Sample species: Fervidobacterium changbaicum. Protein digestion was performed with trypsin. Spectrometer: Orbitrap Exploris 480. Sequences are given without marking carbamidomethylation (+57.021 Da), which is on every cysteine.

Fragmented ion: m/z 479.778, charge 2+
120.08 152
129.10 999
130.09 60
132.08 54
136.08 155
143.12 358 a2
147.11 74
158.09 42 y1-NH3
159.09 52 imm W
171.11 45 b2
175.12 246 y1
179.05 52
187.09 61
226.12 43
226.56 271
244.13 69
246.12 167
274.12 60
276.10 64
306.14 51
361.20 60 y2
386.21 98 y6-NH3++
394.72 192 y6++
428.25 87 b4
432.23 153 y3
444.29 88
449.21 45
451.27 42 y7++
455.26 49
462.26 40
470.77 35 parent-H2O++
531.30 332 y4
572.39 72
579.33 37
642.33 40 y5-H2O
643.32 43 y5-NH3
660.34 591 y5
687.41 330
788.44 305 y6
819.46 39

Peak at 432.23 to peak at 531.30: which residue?
Observed difference: 99.07. Matching residue: valine (V). Residue mass: 99.07.

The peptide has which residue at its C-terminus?
Arginine (R).

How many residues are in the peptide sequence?
8 residues long.

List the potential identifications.
GLKEVAWR
Confidence: 99%

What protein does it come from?
Probable glycine dehydrogenase (decarboxylating) subunit 1 (gcvPA, A0ABX5QQR5), residues 346 to 353.

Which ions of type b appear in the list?
b2 and b4.